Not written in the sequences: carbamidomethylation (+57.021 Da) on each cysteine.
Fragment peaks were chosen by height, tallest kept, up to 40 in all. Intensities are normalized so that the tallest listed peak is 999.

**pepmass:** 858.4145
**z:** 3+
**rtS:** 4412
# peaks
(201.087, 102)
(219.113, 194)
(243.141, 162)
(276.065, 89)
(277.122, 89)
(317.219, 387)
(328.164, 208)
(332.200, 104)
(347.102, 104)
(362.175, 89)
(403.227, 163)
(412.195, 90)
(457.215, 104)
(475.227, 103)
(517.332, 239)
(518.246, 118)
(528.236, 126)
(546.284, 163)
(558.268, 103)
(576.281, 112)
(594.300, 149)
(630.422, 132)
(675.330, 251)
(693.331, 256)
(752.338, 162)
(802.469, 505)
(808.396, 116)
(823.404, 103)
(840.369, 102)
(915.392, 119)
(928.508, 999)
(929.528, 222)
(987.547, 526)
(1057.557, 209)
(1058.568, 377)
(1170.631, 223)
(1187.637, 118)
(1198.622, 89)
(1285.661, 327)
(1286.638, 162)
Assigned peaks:
- y3+, 317.219
- y5+, 517.332
- y6+, 630.422
- y8+, 802.469
- y10+, 987.547
- y11+, 1058.568
- y12+, 1187.637
- b2+, 219.113
- b6+, 693.331
- y16-NH3++, 808.396
- b5-H2O+, 528.236
- DCA internal, 347.102
Peptide candidates:
  AFEPTFFTVDCAEAGQGDISIGIK - 0.90
Modifications: only the fixed ones | Theoretical neutral mass: 2572.2156 Da | Bond coverage: 9 of 23 | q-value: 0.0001 | Protein: Filamin A (flna, A0A8C7P4Z3) | Organism: Oncorhynchus mykiss | Residues whose order the peaks leave open: A1-F2, E3-F6, F7-A12, G15-Q16, G17-D18, S20-I21, G22-K24

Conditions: Species sampled: Oncorhynchus mykiss. For digestion, trypsin was used. Data acquired on TripleTOF 5600.